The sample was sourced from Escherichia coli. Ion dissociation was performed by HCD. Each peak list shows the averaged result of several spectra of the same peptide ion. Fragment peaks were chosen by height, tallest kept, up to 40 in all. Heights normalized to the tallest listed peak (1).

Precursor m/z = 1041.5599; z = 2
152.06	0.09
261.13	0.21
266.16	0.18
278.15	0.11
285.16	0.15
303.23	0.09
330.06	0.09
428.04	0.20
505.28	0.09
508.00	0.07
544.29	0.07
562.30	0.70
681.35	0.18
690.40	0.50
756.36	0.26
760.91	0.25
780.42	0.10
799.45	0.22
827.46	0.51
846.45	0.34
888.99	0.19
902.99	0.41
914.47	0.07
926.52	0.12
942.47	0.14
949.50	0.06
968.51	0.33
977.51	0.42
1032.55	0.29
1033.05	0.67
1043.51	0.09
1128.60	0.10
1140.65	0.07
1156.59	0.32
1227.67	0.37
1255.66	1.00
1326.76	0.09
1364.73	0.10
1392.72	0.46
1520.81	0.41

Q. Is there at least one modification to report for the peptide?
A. None to report.

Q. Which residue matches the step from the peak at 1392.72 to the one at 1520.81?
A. The gap is 128.09, which matches lysine (K), residue mass 128.09.

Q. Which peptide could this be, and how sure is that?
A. AIANDRDSVTLVHKGNIMK - high, 99%

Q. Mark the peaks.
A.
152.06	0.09 [?]
261.13	0.21 [y(2)-NH3]
266.16	0.18 [int(HK)]
278.15	0.11 [y(2)]
285.16	0.15 [int(GNI)]
303.23	0.09 [?]
330.06	0.09 [?]
428.04	0.20 [?]
505.28	0.09 [y(4)]
508.00	0.07 [?]
544.29	0.07 [?]
562.30	0.70 [y(5)]
681.35	0.18 [?]
690.40	0.50 [y(6)]
756.36	0.26 [b(7)]
760.91	0.25 [b(14)^2]
780.42	0.10 [b(15)-H2O^2]
799.45	0.22 [y(14)^2]
827.46	0.51 [y(7)]
846.45	0.34 [b(16)^2]
888.99	0.19 [?]
902.99	0.41 [b(17)^2]
914.47	0.07 [a(9)]
926.52	0.12 [y(8)]
942.47	0.14 [b(9)]
949.50	0.06 [y(17)^2]
968.51	0.33 [b(18)^2]
977.51	0.42 [?]
1032.55	0.29 [prec-H2O^2]
1033.05	0.67 [prec-NH3^2]
1043.51	0.09 [b(10)]
1128.60	0.10 [a(11)]
1140.65	0.07 [y(10)]
1156.59	0.32 [b(11)]
1227.67	0.37 [a(12)]
1255.66	1.00 [b(12)]
1326.76	0.09 [y(12)]
1364.73	0.10 [a(13)]
1392.72	0.46 [b(13)]
1520.81	0.41 [b(14)]

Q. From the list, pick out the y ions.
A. y2, y4, y5, y6, y7, y8, y10, y12, y14 and y17.

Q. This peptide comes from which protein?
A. Isocitrate dehydrogenase [NADP] (icd, P08200), residues 217 to 235.

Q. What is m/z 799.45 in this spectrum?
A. Ion: y(14)^2. m/z: 799.45. Corresponds to the last 14 residues (RDSVTLVHKGNIMK), charge 2+.

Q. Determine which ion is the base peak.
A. What appears at m/z 1255.66 is b(12), namely the first 12 residues (AIANDRDSVTLV), charge 1+.